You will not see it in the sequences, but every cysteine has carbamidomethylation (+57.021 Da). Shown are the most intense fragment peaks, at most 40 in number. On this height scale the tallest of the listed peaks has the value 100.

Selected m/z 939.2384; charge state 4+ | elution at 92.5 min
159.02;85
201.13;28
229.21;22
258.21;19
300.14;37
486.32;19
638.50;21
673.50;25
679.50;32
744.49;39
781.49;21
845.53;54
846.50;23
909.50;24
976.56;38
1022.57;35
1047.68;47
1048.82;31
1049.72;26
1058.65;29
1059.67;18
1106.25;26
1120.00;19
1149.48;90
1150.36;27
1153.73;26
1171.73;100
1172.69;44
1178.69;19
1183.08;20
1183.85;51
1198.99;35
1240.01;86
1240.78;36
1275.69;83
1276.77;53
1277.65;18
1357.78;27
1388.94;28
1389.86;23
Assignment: LGSDIKLEDSLWVSLTDQHVQLPMAMTAENLAVK isolated at M+1
Reliability: toss-up
Other candidates: LGSDIKLEDSLWVSLTDQ[Deamidated]HVQLPMAMTAENLAVK - long shot; LGSDIKLEDSLWVSLTDQHVQ[Deamidated]LPMAMTAENLAVK - long shot
From protein: 3-ketoacyl-CoA thiolase, mitochondrial (ACAA2, P42765)
Protein positions: 138-171
Taxon: Homo sapiens
Precursor neutral mass: 3752.924 Da (M+1 peak)
Labelled peaks (first sequence):
mz,ion
673.50,y6+
744.49,y7+
845.53,y8+
976.56,y9+
1047.68,y10+
1178.69,y11+
1275.69,y12+
638.50,y12++
1388.94,y13+
1149.48,y21++
1198.99,y22++
258.21,b3+
486.32,b5+
1058.65,b10+
1171.73,b11+
1357.78,b12+
679.50,b12++
1183.08,b21++
1240.01,b22++
229.21,y2-NH3+
1153.73,b11-H2O+
159.02,W immonium
846.50,y8+ 13C
1048.82,y10+ 13C
1059.67,b10+ 13C
1172.69,b11+ 13C
1276.77,y12+ 13C
1389.86,y13+ 13C

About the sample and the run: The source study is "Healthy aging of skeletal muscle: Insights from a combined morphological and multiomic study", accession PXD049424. Derived from Homo sapiens. The sample: material: skeletal muscle biopsy; clinical group: healthy (no neuromuscular disorder); extract: whole tissue protein lysate, tryptic digest. Digestion protease: trypsin. The measurements used Orbitrap Fusion Lumos as the mass spectrometer and HCD for fragmentation. The fragment scans are low resolution (about ±0.5 m/z).